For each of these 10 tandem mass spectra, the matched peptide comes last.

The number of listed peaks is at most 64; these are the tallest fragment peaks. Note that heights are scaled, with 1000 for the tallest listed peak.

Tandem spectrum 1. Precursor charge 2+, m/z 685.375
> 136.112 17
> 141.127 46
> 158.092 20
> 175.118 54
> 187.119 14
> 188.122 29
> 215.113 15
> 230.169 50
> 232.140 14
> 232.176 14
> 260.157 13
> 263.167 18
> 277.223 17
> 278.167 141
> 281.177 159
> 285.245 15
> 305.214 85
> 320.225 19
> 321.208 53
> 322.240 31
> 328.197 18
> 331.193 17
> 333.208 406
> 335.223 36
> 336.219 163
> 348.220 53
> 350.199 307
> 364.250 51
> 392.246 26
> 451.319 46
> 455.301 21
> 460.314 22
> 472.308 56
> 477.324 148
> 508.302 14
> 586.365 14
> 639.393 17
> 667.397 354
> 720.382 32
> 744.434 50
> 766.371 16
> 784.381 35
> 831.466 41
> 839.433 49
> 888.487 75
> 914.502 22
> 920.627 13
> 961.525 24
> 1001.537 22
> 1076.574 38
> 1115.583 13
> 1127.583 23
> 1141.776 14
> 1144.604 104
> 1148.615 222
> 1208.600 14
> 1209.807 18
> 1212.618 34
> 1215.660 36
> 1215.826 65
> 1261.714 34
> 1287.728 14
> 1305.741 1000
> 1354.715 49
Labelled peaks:
175.118: y1 +R
232.140: y2 +G
586.365: y5 +IQL
744.434: y7 +GT
831.466: y8 +S
392.246: b1 +(+304.21)-S
784.381: b5
158.092: y1-NH3
215.113: y2-NH3
328.197: y3-NH3
914.502: y9-CH4SO
720.382: b5-CH4SO
766.371: b5-H2O
961.525: b7-CH4SO
364.250: a1
305.214: whole tag
Match: (+304.21)-SM(+15.99)SGTIQLGR 0.90
Elemental formula: C50[13C]7H101N15[15N]2O19S | Theoretical neutral mass: 1368.7356 Da | Organism: Mus musculus

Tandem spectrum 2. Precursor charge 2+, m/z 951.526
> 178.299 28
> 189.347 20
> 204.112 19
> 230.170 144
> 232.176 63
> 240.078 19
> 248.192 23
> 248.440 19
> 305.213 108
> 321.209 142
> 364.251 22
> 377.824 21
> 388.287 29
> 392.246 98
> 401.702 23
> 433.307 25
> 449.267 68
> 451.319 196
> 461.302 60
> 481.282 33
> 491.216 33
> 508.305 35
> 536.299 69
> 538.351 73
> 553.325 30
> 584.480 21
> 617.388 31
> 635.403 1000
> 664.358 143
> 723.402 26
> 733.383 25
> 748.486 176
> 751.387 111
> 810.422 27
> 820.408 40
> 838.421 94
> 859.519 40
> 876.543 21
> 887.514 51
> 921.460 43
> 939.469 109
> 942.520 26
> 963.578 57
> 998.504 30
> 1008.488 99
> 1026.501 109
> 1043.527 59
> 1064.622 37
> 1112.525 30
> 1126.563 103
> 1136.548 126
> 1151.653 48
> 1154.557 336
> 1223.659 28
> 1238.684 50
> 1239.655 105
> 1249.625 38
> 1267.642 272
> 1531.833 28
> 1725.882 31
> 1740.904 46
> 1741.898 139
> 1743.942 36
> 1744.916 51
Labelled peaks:
451.319: y1 +K(+304.21)
538.351: y2 +S
635.403: y3 +P
748.486: y4 +L
876.543: y5 +Q
963.578: y6 +S
1064.622: y7 +T
1151.653: y8 +S
1238.684: y9 +S
392.246: b1 +(+304.21)-S
449.267: b2 +G
536.299: b3 +S
664.358: b4 +Q
751.387: b5 +S
838.421: b6 +S
939.469: b7 +T
1026.501: b8 +S
1154.557: b9 +Q
1267.642: b10 +L
433.307: y1-H2O
617.388: y3-H2O
859.519: y5-NH3
733.383: b5-H2O
820.408: b6-H2O
921.460: b7-H2O
1008.488: b8-H2O
1136.548: b9-H2O
1249.625: b10-H2O
364.251: a1
508.305: a3
810.422: a6
998.504: a8
1126.563: a9
1239.655: a10
942.520: parent-H2O++
305.213: whole tag
Match: (+304.21)-SGSQSSTSQLPSK(+304.21) 0.99
Elemental formula: C67[13C]14H138N18[15N]4O29 | Theoretical neutral mass: 1901.0351 Da | Organism: Mus musculus

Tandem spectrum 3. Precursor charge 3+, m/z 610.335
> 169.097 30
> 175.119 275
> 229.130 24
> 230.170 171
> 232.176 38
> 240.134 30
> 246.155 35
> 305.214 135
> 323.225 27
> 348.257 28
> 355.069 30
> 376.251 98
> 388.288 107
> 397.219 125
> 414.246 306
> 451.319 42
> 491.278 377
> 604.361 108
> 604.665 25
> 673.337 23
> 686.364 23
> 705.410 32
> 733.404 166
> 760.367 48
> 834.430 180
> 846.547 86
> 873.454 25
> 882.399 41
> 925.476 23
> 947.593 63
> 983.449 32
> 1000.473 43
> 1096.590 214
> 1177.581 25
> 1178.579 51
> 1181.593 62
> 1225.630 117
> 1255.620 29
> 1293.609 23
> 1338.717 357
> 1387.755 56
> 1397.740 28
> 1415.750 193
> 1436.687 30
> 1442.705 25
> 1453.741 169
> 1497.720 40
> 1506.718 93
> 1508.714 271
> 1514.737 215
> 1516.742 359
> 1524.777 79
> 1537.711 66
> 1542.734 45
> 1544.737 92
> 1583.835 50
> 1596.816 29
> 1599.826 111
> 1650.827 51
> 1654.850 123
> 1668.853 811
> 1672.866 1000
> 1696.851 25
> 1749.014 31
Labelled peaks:
175.119: y1 +R
246.155: y2 +A
414.246: y4 +PA
846.547: y5 +K[+304.2071]
947.593: y6 +T
1096.590: y7 +C[+45.9877]
1225.630: y8 +E
1338.717: y9 +L
1453.741: y10 +D
376.251: b1 +[+304.2071]-A
491.278: b2 +D
604.361: b3 +L
733.404: b4 +E
882.399: b5 +C[+45.9877]
983.449: b6 +T
1415.750: b7 +K[+304.2071]
1583.835: b9 +PA
229.130: y2-NH3
397.219: y4-NH3
1397.740: b7-H2O
348.257: a1
705.410: a4
1387.755: a7
240.134: int(PAA)
305.214: whole tag
Match: [+304.2071]-ADLEC[+45.9877]TK[+304.2071]PAAR 0.90
Organism: Mus musculus

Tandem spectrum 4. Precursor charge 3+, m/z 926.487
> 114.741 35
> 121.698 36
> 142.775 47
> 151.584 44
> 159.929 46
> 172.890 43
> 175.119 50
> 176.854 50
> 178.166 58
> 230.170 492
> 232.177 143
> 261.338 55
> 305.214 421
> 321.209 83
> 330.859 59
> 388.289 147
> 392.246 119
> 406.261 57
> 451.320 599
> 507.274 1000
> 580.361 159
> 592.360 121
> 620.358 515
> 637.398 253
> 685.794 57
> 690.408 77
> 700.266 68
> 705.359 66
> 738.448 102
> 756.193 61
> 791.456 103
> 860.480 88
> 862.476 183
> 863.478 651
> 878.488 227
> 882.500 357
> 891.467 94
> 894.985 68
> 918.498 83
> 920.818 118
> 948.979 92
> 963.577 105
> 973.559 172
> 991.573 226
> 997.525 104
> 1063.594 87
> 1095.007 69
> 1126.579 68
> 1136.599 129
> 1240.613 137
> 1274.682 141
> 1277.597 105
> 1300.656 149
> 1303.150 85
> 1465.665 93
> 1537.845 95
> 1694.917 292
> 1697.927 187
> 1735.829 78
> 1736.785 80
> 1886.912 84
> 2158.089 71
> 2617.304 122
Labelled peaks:
451.320: y1 +K(+304.21)
637.398: y2 +W
738.448: y3 +T
882.500: y5 +GS
997.525: y6 +D
1126.579: y7 +E
1240.613: y8 +N
2158.089: y14
392.246: b1 +(+304.21)-S
507.274: b2 +D
620.358: b3 +L
1537.845: b9
592.360: a3
920.818: parent-NH3+++
305.214: whole tag
Match: (+304.21)-SDLPGSEK(+304.21)DNEDGSTWK(+304.21) 0.99
Elemental formula: C101[13C]21H192N24[15N]6O42 | Theoretical neutral mass: 2776.4337 Da | Organism: Mus musculus

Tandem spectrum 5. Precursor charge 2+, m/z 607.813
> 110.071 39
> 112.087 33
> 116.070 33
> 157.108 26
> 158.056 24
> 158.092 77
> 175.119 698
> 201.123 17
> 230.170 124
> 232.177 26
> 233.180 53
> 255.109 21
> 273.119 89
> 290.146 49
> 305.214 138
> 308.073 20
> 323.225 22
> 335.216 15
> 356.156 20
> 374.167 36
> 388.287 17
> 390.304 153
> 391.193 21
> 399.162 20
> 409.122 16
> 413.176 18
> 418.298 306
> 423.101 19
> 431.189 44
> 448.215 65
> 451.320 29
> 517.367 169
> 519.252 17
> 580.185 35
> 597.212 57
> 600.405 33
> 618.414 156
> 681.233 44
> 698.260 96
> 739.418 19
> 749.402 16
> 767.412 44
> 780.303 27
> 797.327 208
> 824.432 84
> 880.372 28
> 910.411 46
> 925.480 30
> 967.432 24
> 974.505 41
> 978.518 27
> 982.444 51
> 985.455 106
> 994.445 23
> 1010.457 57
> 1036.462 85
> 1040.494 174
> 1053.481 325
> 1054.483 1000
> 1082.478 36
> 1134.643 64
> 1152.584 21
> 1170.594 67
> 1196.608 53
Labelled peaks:
175.119: y1 +R
290.146: y2 +D
391.193: y3 +T
448.215: y4 +G
597.212: y5 +C[+45.9877]
698.260: y6 +T
797.327: y7 +V
418.298: b1 +[+304.2071]-I
517.367: b2 +V
618.414: b3 +T
767.412: b4 +C[+45.9877]
824.432: b5 +G
925.480: b6 +T
157.108: y1-H2O
158.092: y1-NH3
273.119: y2-NH3
374.167: y3-NH3
431.189: y4-NH3
580.185: y5-NH3
681.233: y6-NH3
780.303: y7-NH3
600.405: b3-H2O
749.402: b4-H2O
390.304: a1
739.418: a4
201.123: int(VT)
308.073: int(TC[+45.9877]G)
409.122: int(TC[+45.9877]GT)
423.101: int(C[+45.9877]GTD)
112.087: immonium R-NH3
305.214: whole tag
Match: [+304.2071]-IVTC[+45.9877]GTDR 0.90
Organism: Mus musculus

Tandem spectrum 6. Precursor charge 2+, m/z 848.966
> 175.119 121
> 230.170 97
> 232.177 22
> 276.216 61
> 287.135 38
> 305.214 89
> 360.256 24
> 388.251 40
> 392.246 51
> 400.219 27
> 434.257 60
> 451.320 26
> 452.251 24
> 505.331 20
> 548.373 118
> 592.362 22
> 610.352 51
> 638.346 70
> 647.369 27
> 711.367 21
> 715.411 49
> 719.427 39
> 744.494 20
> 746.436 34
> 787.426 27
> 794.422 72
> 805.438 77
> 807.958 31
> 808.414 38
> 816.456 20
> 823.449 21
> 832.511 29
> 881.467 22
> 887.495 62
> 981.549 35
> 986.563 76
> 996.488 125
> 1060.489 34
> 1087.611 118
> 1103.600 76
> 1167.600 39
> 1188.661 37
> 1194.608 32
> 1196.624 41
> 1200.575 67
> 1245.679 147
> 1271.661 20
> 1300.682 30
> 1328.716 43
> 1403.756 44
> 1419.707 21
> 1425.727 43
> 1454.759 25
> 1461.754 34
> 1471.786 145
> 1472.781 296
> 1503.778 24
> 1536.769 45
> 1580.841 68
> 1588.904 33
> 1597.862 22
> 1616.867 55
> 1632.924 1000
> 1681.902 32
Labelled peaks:
175.119: y1 +R
715.411: y6
816.456: y7 +T
887.495: y8 +A
986.563: y9 +V
1087.611: y10 +T
1188.661: y11 +T
1245.679: y12 +G
452.251: b1 +(+304.21)-M(+15.99)
711.367: b4 +GTT
881.467: b6 +VA
1167.600: b9 +TNA
287.135: y2-NH3
400.219: y3-NH3
647.369: b4-CH4SO
746.436: b5-CH4SO
1103.600: b9-CH4SO
305.214: whole tag
Match: (+304.21)-M(+15.99)GTTVATNALLER 0.99
Elemental formula: C65[13C]7H126N18[15N]2O24S | Theoretical neutral mass: 1695.9150 Da | Organism: Mus musculus

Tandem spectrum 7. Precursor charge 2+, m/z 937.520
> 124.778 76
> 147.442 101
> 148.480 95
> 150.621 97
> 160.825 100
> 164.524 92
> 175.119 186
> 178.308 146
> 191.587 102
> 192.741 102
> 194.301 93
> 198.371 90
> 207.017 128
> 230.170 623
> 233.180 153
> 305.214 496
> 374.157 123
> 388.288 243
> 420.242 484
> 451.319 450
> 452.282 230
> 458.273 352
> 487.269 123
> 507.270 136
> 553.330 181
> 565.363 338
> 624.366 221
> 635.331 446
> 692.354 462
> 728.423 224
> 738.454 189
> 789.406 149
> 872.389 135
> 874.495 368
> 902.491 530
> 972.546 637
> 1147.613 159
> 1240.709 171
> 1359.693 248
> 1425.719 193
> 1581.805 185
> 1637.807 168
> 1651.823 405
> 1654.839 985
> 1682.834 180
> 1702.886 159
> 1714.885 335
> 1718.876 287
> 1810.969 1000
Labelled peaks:
451.319: y1 +K(+304.21)
565.363: y2 +N
728.423: y3 +Y
972.546: y5 +PF
420.242: b1 +(+304.21)-D
507.270: b2 +S
635.331: b3 +Q
692.354: b4 +G
789.406: b5 +P
902.491: b6 +L
874.495: a6
305.214: whole tag
Match: (+304.21)-DSQGPLPFYNK(+304.21) 0.99
Elemental formula: C74[13C]14H134N16[15N]4O24 | Theoretical neutral mass: 1873.0231 Da | Organism: Mus musculus

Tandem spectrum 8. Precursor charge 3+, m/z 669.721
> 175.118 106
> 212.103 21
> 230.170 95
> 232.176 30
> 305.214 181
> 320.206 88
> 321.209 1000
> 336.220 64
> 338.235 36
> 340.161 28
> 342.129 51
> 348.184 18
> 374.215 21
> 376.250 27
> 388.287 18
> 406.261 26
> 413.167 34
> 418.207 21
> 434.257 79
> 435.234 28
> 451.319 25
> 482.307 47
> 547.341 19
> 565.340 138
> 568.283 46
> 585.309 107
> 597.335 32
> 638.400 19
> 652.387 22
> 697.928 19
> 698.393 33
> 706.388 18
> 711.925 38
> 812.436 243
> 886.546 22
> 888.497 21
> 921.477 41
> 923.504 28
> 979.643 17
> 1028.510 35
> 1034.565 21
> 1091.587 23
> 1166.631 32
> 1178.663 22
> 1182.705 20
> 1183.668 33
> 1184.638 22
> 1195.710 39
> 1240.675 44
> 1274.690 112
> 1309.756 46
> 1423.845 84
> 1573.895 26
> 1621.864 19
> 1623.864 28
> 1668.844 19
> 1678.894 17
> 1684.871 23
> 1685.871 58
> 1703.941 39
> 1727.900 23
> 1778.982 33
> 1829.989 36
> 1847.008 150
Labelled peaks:
175.118: y1 +R
374.215: y3 +QA
585.309: y5 +PN
698.393: y6 +L
812.436: y7 +N
1028.510: y9 +TD
1573.895: y11 +LK(+304.21)
434.257: b1 +(+304.21)-E
547.341: b2 +L
979.643: b3 +K(+304.21)
1195.710: b5 +TD
1309.756: b6 +N
711.925: b7++ +L
568.283: y5-NH3
406.261: a1
340.161: int(PNQ)
305.214: whole tag
Match: (+304.21)-ELK(+304.21)TDNLPNQAR 0.99
Elemental formula: C74[13C]14H149N21[15N]4O27 | Theoretical neutral mass: 2006.1406 Da | Organism: Mus musculus

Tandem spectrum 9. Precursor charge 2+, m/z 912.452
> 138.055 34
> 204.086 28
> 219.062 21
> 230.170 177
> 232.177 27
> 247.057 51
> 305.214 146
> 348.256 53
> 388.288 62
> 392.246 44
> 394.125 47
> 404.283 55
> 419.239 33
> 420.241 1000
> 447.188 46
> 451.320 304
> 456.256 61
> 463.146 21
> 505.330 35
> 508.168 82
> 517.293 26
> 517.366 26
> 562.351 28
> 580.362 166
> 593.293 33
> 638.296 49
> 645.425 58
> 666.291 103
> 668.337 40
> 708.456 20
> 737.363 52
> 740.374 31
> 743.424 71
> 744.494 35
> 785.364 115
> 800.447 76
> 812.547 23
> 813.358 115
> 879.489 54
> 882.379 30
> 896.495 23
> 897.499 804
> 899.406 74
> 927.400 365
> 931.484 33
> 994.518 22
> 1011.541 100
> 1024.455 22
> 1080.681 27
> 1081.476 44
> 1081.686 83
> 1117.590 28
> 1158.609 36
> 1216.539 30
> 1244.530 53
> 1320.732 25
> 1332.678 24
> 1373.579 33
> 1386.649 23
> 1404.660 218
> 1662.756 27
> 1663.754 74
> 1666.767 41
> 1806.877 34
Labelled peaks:
451.320: y1 +K[+304.2071]
580.362: y2 +E
743.424: y3 +Y
800.447: y4 +G
897.499: y5 +P
1011.541: y6 +N
1158.609: y7 +F
1404.660: y9 +PC[+45.9877]
420.241: b1 +[+304.2071]-D
517.293: b2 +P
666.291: b3 +C[+45.9877]
813.358: b4 +F
927.400: b5 +N
1024.455: b6 +P
1081.476: b7 +G
1244.530: b8 +Y
1373.579: b9 +E
562.351: y2-H2O
879.489: y5-H2O
994.518: y6-NH3
1386.649: y9-H2O
392.246: a1
638.296: a3
785.364: a4
899.406: a5
1216.539: a8
219.062: int(PC[+45.9877]-CO)
247.057: int(PC[+45.9877])
394.125: int(PC[+45.9877]F)
447.188: int(PGYE)
508.168: int(PC[+45.9877]FN)
305.214: whole tag
Match: [+304.2071]-DPC[+45.9877]FNPGYEK[+304.2071] 0.90
Organism: Mus musculus

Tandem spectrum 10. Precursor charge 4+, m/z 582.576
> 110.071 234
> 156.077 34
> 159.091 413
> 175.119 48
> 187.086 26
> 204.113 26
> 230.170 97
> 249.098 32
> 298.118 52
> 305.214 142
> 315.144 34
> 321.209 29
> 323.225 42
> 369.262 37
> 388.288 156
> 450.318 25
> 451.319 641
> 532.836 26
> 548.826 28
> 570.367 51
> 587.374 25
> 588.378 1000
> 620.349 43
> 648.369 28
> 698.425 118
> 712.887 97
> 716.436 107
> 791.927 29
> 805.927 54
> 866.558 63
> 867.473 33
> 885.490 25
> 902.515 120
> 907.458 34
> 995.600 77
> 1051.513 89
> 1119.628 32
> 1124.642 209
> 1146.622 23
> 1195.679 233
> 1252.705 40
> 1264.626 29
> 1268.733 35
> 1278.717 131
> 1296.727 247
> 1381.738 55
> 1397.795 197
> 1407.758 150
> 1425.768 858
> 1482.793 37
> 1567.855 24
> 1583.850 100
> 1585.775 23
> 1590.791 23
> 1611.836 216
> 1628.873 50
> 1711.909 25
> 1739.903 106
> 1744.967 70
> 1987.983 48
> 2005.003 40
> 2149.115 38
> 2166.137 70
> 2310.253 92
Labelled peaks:
451.319: y1 +K(+304.21)
588.378: y2 +H
716.436: y3 +Q
902.515: y4 +W
369.262: b1++ +(+304.21)-K(+304.21)
866.558: b2 +E
995.600: b3 +E
1124.642: b4 +E
1195.679: b5 +A
1296.727: b6 +T
1425.768: b7 +E
1611.836: b8 +W
1739.903: b9 +Q
570.367: y2-H2O
698.425: y3-H2O
885.490: y4-NH3
1278.717: b6-H2O
1407.758: b7-H2O
1268.733: a6
1583.850: a8
1711.909: a9
315.144: int(WQ)
110.071: immonium H
159.091: immonium W
305.214: whole tag
Match: (+304.21)-K(+304.21)EEEATEWQHK(+304.21) 0.99
Elemental formula: C85[13C]21H166N20[15N]6O31 | Theoretical neutral mass: 2326.2739 Da | Organism: Mus musculus

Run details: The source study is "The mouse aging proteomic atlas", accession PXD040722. Organism of origin: Mus musculus. The digestion used trypsin. The data come from Orbitrap Fusion Lumos.